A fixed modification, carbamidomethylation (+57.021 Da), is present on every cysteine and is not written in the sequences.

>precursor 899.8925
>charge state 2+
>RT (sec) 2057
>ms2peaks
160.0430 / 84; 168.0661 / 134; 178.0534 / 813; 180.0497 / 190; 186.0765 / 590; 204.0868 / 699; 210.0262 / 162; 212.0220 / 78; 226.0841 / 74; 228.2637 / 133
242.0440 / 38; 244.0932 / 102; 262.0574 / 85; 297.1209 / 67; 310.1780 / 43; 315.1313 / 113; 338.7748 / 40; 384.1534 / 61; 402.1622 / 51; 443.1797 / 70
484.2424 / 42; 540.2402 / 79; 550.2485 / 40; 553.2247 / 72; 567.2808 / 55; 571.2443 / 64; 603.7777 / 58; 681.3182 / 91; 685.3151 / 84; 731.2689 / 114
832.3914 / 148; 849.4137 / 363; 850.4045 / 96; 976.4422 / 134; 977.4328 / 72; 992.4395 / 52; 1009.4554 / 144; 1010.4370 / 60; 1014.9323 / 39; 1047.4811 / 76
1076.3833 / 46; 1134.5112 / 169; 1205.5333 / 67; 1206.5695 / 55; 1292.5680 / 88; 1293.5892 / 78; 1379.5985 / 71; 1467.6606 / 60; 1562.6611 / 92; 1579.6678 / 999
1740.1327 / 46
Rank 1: SSSASSSASAGSFGGSSYSK
Chance of being right: 90%
Modifications: none
Calculated monoisotopic mass: 1797.7653 Da
Precursor mass error: +2.9 ppm
Cleavages seen: 9 of 19
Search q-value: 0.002
Neutral mass: 1797.770 Da
Specificity: one end was not made by the enzyme
Residues the ladder does not order: S1-S5, G11-S12, G14-S16, S17-K20
Marked peaks:
* 484.2424 = y4
* 685.3151 = y7
* 832.3914 = y8
* 976.4422 = y10
* 1047.4811 = y11
* 1134.5112 = y12
* 1205.5333 = y13
* 1292.5680 = y14
* 1379.5985 = y15
* 244.0932 = b3-18
* 315.1313 = b4-18
* 402.1622 = b5-18

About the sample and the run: Sample origin: Temnothorax nylanderi. The study asks how the cestode Anomotaenia brevis changes its ant intermediate host Temnothorax nylanderi, which lives longer and changes behaviour and colour when infected. Haemolymph proteomes of infected ants and uninfected ants were compared to find parasite-secreted proteins and shifts in host proteins. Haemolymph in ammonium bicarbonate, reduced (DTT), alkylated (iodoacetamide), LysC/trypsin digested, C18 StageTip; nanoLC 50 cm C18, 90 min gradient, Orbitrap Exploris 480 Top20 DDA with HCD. Protein digestion was performed with trypsin. Fragmentation by HCD.